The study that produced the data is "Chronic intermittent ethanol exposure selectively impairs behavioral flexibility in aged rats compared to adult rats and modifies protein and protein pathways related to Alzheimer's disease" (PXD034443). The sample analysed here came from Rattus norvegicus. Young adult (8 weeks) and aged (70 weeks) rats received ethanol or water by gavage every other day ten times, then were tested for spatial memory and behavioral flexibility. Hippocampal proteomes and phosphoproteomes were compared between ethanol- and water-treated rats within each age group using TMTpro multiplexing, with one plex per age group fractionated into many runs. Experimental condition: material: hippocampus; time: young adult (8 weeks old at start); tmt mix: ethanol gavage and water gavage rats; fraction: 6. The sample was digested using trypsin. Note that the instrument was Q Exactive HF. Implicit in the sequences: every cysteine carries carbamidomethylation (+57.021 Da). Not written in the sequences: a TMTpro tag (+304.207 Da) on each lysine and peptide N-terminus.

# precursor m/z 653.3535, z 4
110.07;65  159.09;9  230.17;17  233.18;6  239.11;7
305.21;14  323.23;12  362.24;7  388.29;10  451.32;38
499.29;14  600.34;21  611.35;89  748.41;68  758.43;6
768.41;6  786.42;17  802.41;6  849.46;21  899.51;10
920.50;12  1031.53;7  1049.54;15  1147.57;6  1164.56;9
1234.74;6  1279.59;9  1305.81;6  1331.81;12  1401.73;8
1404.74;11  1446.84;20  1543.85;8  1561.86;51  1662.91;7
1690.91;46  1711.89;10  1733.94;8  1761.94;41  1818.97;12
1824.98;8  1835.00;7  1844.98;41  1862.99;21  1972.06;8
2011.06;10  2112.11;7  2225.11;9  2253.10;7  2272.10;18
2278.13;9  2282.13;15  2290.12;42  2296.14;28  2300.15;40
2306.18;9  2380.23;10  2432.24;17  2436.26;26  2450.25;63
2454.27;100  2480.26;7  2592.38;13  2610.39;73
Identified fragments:
imm H 110.07
imm W 159.09
internal-HT 239.11
cleaved tag 305.21
b1 362.24
y1 451.32
b2 499.29
b3 600.34
y2 611.35
y3 748.41
a4 758.43
b4-H2O 768.41
b4 786.42
y4 849.46
b5 899.51
y5 920.50
y6-H2O 1031.53
y6 1049.54
y7 1164.56
y8 1279.59
b6 1331.81
b7 1446.84
b8-H2O 1543.85
b8 1561.86
a9 1662.91
b9 1690.91
y9 1711.89
a10 1733.94
b10 1761.94
y10 1824.98
a11 1835.00
b11-H2O 1844.98
b11 1862.99
y11 2011.06
y12 2112.11
precursor 2610.39
Proposed sequence: GHTWLKDDEATHCK
Confidence: 99%
PTMs: only the fixed ones
Error: +0.3 ppm
Matched intensity: 61%
Source protein: RUN and FYVE domain-containing protein 1 (Rufy1, F1LR42)
Location: 639-652
Taxon: Rattus norvegicus
Precursor neutral mass: 2609.385 Da